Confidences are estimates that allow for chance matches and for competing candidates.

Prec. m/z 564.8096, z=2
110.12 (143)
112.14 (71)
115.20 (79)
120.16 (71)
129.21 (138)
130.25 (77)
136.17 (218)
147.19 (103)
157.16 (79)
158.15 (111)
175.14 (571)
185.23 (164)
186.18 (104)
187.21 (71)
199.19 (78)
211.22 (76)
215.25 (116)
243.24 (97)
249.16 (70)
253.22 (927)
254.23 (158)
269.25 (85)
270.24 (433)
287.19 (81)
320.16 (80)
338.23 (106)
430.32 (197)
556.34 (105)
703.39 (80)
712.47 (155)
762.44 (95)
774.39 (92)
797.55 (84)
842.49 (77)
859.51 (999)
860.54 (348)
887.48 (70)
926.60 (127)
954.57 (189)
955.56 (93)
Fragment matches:
ion	m/z
y1	175.14
y7	762.44
y8	859.51
y8^2+	430.32
b2	270.24
b7	712.47
b9	954.57
y1-18	157.16
y1-17	158.15
y2-17	287.19
y8-17	842.49
b2-17	253.22
a8	797.55
a9	926.60
y8 M+1	860.54
b9 M+1	955.56
Peptide call: LRPGSNSIER
Certainty: fairly confident, 85%
Mods: none; Calculated monoisotopic mass: 1127.6047 Da; Precursor mass error: -0.1 ppm; Bonds covered: 4 of 9; Source protein: Hexamerin 70c (Hex70c, A0A8U1C2Y4); Measured neutral mass: 1127.605 Da; Cleavage: one end was not made by the enzyme

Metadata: The sample was prepared from Apis mellifera. Sample details: material: hemocytes; extract: cell-surface tryptic shaving peptides. The proteins underwent trypsin digestion. Precursors were fragmented using HCD; instrument: Orbitrap Exploris 240. Fragment masses are of low resolution, good to about 0.5 m/z.